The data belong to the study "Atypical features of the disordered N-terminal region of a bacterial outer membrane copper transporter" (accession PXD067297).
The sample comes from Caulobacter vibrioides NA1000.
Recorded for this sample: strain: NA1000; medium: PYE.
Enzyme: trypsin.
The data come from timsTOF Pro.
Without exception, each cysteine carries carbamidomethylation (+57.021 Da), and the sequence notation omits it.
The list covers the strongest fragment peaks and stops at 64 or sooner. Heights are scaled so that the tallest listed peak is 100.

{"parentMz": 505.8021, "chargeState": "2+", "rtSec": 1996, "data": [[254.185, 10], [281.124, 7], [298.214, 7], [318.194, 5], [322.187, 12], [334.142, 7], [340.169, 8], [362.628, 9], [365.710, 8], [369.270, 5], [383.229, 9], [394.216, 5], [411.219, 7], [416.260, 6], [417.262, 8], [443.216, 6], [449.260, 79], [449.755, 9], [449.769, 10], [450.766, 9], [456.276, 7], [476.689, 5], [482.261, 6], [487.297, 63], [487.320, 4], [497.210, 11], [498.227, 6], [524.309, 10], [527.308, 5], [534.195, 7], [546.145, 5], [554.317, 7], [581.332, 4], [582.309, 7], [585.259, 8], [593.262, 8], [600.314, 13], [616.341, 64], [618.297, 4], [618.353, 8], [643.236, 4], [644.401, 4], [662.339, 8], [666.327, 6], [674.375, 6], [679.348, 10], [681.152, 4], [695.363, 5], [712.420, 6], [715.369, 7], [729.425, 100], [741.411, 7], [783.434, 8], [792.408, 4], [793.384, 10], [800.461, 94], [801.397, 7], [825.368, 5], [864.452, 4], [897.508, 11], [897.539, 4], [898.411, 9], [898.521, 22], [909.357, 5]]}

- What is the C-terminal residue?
  Arginine, i.e. R.

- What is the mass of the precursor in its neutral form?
  Taking the proton mass 1.00728 off the m/z and then multiplying by 2 gives 1009.590 Da.

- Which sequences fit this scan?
  LPALEAVAAR [99%]

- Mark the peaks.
  254.185 = a3, 416.260 = y4, 449.260 = y9^2, 482.261 = int(PALEA), 487.297 = y5, 524.309 = b5, 581.332 = int(PALEAV), 616.341 = y6, 729.425 = y7, 783.434 = y8-NH3, 800.461 = y8, 897.508 = y9

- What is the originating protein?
  Lysine 2,3-aminomutase (CCNA_00753, A0A0H3C4I7), residues 24 to 33.

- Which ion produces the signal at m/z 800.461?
  m/z 800.461 corresponds to y8, i.e. the last 8 residues (ALEAVAAR), charge 1+.

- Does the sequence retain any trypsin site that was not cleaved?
  It has none.

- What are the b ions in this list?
  b5.